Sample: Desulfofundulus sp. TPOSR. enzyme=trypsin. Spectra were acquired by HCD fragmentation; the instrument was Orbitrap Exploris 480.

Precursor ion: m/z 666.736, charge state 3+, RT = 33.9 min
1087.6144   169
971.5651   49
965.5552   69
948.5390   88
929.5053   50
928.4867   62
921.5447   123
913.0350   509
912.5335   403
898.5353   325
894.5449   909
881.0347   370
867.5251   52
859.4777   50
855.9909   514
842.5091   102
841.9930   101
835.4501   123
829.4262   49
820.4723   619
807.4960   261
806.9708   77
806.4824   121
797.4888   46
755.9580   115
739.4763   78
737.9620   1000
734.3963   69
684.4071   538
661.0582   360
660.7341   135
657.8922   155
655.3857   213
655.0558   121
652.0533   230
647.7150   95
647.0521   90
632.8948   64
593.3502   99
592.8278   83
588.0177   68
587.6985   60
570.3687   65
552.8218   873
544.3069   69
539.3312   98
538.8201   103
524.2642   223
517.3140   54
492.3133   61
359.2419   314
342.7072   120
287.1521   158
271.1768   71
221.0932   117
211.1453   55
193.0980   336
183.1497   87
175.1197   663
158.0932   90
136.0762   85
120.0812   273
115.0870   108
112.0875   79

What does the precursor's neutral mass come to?
1997.186 Da, obtained as 3 × (m/z − 1.00728).

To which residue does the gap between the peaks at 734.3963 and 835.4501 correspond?
For a gap of 101.0538, the match is threonine (T), with residue mass 101.0477.

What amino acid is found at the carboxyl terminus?
Arginine, written R.

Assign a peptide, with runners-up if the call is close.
{"GYFRPITLRPLPVEAIR": "fairly confident, 90%"}

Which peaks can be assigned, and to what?
112.09 → imm(R-NH3)
120.08 → imm(F)
136.08 → imm(Y)
158.09 → y1-NH3
175.12 → y1
183.15 → int PI-CO
193.10 → a2
211.15 → int PI
221.09 → b2
271.18 → y2-NH3
342.71 → y6(2+)
359.24 → y3
517.31 → y9-NH3(2+)
524.26 → b4
544.31 → b9-NH3(2+)
552.82 → b9(2+)
632.89 → y11(2+)
657.89 → b11(2+)
661.06 → precursor-NH3(3+)
684.41 → y6
734.40 → b6
737.96 → y13(2+)
755.96 → b13(2+)
797.49 → y7
807.50 → y14-NH3(2+)
820.47 → b14(2+)
835.45 → b7
855.99 → b15(2+)
881.03 → y15-NH3(2+)
894.54 → y8
912.53 → b16(2+)
913.04 → b16(2+)+i
948.54 → b8
1087.61 → b9-NH3

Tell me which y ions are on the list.
y1, y3, y6, y7, y8, y11 and y13.